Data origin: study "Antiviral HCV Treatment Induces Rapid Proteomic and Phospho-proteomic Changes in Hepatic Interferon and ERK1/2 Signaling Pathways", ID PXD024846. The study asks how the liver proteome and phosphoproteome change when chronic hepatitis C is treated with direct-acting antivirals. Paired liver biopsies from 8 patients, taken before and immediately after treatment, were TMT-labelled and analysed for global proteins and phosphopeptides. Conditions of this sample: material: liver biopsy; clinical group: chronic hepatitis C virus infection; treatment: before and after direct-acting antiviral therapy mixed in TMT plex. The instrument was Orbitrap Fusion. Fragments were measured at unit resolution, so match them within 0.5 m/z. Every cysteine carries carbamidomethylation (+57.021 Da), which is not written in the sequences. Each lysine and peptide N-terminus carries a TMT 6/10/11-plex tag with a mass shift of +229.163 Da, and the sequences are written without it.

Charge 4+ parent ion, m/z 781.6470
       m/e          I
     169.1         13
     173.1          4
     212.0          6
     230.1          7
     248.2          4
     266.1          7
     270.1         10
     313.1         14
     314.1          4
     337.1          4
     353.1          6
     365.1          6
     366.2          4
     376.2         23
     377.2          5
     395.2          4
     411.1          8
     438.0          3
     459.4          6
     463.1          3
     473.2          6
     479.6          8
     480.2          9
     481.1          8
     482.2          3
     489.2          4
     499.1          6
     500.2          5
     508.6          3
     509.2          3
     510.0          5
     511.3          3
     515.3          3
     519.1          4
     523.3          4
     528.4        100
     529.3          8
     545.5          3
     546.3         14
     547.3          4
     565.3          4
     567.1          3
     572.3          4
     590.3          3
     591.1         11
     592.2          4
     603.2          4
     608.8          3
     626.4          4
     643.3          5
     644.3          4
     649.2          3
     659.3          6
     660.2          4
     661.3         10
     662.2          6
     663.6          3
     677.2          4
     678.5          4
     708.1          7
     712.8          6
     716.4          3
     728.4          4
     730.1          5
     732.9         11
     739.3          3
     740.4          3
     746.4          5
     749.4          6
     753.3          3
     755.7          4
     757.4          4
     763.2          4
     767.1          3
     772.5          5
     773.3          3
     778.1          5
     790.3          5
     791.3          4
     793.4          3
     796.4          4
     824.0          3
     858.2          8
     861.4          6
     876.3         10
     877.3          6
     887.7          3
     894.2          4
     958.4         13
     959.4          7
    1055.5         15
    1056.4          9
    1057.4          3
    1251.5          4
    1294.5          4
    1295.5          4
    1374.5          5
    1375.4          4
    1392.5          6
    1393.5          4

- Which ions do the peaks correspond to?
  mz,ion
376.2,y1
489.2,y2
546.3,y3
661.3,y4
790.3,y5
861.4,y6
958.4,y7
479.6,y7 2+
1055.5,y8
528.4,y8 2+
411.1,b1
1392.5,b11
643.3,y4-H2O
591.1,b3-H2O
796.4,b6-H3PO4
876.3,b6-H2O
1294.5,b11-H3PO4
753.3,b13-H3PO4 2+
480.2,a2
377.2,y1 iso1
547.3,y3 iso1
592.2,b3-H2O iso1
662.2,y4 iso1
877.3,b6-H2O iso1
959.4,y7 iso1
1056.4,y8 iso1
1393.5,b11 iso1

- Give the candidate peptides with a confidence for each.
  T(ph)PTPSTPGDTQPNTPAPVPPAEDGIK, probable

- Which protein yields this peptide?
  Chromodomain-helicase-DNA-binding protein 4 (CHD4, Q14839), residues 1540 to 1565.